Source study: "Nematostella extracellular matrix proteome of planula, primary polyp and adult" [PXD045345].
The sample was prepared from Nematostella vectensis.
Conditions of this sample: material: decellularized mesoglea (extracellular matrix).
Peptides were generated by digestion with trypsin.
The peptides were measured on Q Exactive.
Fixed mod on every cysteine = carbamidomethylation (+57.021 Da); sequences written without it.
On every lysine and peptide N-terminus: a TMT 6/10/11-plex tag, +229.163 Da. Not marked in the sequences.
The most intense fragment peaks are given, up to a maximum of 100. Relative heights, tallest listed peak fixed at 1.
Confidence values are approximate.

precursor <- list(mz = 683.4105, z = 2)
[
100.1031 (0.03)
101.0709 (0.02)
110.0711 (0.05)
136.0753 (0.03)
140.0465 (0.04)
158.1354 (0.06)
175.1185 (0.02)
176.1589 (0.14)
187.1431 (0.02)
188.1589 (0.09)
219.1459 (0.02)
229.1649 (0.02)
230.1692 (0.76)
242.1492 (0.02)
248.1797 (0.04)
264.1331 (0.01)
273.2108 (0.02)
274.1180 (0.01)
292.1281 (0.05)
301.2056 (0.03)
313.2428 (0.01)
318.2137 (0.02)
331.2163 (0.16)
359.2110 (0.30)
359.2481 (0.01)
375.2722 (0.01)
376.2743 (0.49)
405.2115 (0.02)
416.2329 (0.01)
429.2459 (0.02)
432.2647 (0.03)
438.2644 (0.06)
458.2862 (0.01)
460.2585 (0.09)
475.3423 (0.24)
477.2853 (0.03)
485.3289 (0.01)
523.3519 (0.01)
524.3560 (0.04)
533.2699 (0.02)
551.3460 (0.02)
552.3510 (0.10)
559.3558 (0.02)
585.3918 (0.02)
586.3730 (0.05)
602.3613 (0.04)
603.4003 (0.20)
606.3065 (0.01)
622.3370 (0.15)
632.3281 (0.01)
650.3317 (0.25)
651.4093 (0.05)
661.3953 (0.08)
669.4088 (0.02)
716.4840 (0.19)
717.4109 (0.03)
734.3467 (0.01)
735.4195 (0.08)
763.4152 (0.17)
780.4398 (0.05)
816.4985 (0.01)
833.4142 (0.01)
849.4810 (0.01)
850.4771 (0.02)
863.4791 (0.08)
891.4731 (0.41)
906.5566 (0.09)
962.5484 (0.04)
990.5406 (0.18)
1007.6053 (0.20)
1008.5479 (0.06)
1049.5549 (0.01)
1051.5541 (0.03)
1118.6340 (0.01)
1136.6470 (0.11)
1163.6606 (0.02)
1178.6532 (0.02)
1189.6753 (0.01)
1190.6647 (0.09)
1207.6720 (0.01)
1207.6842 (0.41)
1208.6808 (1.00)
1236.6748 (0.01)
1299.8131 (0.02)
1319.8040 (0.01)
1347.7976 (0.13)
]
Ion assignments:
y1 +K	376.27
y2 +V	475.34
y3 +Q	603.40
y4 +L	716.48
y5 +W(kyn)	906.56
y6 +T	1007.61
b1 +E	359.21
b2 +T	460.26
b3 +W(kyn)	650.33
b4 +L	763.42
b5 +Q	891.47
b6 +V	990.54
y1-NH3	359.25
y3-H2O	585.39
y3-NH3	586.37
a1	331.22
a2	432.26
a3	622.34
a4	735.42
a5	863.48
a6	962.55
int LQ	242.15
int TW(kyn)-CO	264.13
int TW(kyn)-H2O	274.12
int TW(kyn)	292.13
int TW(kyn)L	405.21
int TW(kyn)LQ	533.27
immonium Q	101.07
tag ion	230.17
Top candidate: ETW(kyn)LQVK
Certainty: fairly high
Monoisotopic mass: 1364.8069 Da | Share of listed intensity explained: 57% | Cleavages seen: 6 of 6 | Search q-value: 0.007 | Residues the ladder does not order: none